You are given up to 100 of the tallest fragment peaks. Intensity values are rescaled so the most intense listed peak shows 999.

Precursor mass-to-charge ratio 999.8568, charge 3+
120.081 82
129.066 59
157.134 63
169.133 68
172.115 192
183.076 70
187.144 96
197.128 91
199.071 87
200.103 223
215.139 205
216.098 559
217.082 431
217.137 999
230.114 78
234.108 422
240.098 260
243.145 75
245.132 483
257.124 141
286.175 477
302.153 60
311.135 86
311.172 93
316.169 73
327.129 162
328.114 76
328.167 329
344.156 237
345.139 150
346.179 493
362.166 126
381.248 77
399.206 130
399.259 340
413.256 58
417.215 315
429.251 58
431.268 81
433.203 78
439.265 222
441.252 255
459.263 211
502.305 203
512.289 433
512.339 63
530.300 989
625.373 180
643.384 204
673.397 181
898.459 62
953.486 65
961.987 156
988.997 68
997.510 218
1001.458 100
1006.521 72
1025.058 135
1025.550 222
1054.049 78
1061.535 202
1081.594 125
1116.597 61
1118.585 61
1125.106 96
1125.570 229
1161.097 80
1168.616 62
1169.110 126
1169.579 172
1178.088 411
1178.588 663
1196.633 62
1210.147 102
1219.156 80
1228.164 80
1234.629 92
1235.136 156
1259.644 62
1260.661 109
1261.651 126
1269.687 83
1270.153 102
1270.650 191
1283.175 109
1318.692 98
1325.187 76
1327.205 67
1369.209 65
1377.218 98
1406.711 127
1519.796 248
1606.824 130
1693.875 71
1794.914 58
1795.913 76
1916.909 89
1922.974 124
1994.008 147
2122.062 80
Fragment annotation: 234.108 (y2); 362.166 (y3); 433.203 (y4); 1916.909 (y17); 1178.088 (y21^2); 1234.629 (y22^2); 1270.153 (y23^2); 1377.218 (y25^2); 245.132 (b2); 346.179 (b3); 459.263 (b4); 530.300 (b5); 643.384 (b6); 1025.058 (b18^2); 1081.594 (b19^2); 1125.106 (b20^2); 1168.616 (b21^2); 1219.156 (b22^2); 1283.175 (b23^2); 1318.692 (b24^2); 216.098 (y2-18); 217.082 (y2-17); 344.156 (y3-18); 345.139 (y3-17); 1169.579 (y21-17^2); 328.167 (b3-18); 441.252 (b4-18); 512.289 (b5-18); 625.373 (b6-18); 1116.597 (b20-17^2); 1210.147 (b22-18^2); 217.137 (a2); 431.268 (a4); 502.305 (a5); 169.133 (PV-28 internal); 187.144 (IT-28 internal); 197.128 (PV internal); 200.103 (QA internal); 215.139 (IT internal); 230.114 (TQ internal); 243.145 (NK internal); 257.124 (QQ internal); 286.175 (TLA internal); 311.172 (PVN internal); 381.248 (AIPV internal); 399.259 (ITLA internal); 439.265 (PVNK internal); 120.081 (Imm-F); 1169.110 (b21^2 iso1); 1178.588 (y21^2 iso1); 1235.136 (y22^2 iso1); 1270.650 (y23^2 iso1)
Assignment: MITLAIPVNKPGRFESFFLSSTQAQQS, 0.99
Mods: none | Formula: C135H213N35O40S | Calculated mass: 2996.5430 Da | Precursor error: +1.9 ppm | Termini: one end was not made by the enzyme | Residues whose order the peaks leave open: M1-I2, P7-K10, P11-F18, Q26-S27

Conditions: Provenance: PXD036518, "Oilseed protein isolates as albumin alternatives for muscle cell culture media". Sample conditions: organism: Glycine max; material: soybean protein isolate; extract: alkaline extraction, acid precipitation, soluble at pH 7.2, ultrafiltration 3 kDa. Enzyme: trypsin. Peptides were fragmented with HCD and the spectra were recorded on Orbitrap Exploris 480.